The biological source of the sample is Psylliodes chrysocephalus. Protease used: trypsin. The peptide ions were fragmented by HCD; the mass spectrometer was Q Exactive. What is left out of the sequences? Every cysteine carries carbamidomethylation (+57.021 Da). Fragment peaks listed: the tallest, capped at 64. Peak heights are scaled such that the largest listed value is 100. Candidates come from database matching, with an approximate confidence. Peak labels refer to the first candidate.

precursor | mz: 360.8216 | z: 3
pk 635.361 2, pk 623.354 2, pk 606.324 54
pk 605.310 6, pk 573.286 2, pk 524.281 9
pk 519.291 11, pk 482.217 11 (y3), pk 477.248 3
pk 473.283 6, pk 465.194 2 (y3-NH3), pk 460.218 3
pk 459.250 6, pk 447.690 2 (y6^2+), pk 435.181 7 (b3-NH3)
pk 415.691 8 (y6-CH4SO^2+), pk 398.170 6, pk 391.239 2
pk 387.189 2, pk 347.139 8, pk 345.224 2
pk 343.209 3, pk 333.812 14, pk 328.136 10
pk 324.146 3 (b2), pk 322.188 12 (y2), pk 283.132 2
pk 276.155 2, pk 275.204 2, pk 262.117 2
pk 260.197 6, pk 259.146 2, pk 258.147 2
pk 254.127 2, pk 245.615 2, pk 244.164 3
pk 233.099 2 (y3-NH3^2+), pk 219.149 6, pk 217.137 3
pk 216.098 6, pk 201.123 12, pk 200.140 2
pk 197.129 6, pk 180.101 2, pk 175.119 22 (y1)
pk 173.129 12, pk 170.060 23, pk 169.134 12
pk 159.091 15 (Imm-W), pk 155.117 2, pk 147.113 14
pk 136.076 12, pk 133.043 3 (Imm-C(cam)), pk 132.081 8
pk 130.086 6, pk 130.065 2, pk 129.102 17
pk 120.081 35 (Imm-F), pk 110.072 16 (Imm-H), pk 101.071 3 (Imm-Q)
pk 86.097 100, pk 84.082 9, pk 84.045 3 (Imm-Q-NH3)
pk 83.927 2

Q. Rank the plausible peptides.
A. WHQM[Oxidation]CFR - 0.98

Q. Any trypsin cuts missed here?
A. No, none.

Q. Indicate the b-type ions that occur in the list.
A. b2.

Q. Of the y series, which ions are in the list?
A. y1, y2, y3 and y6.

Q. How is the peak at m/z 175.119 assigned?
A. It is y1 at m/z 175.119: the last residue (R), charge 1+.